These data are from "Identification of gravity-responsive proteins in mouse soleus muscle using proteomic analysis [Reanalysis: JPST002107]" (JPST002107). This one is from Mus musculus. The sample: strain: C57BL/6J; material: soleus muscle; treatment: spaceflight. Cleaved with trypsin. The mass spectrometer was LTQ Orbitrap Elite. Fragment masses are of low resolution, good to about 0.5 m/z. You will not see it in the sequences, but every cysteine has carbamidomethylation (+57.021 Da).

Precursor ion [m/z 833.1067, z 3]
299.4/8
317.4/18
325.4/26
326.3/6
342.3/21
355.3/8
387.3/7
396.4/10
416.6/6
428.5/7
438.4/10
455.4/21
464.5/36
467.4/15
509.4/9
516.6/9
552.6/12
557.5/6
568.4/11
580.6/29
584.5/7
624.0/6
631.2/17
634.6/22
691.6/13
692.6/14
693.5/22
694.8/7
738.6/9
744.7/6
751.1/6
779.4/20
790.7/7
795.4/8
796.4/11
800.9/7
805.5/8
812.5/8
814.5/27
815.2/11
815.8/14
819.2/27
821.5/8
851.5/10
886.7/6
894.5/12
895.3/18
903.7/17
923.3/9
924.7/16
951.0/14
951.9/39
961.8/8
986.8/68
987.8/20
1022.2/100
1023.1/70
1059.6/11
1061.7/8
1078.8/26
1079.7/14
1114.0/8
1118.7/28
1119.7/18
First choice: K[Carbamyl]GLIAAICAGPTALLAHEVGFGCK
Probability: 35%
Neutral mass: 2496.298 Da
Peak identities: b6²⁺ (299.4) | b3 (342.3) | b4 (455.4) | y8²⁺ (467.4) | y5 or b17³⁺ (568.4) | b13²⁺ or y18³⁺ (634.6) | b15-H2O²⁺ (738.6) | y7 (796.4) | y16-H2O²⁺ (805.5) | y16²⁺ (814.5) | b17²⁺ (851.5) | y17²⁺ (894.5) | y18²⁺ (951.0) | y19²⁺ (986.8) | y20²⁺ (1022.2) | y21²⁺ (1078.8)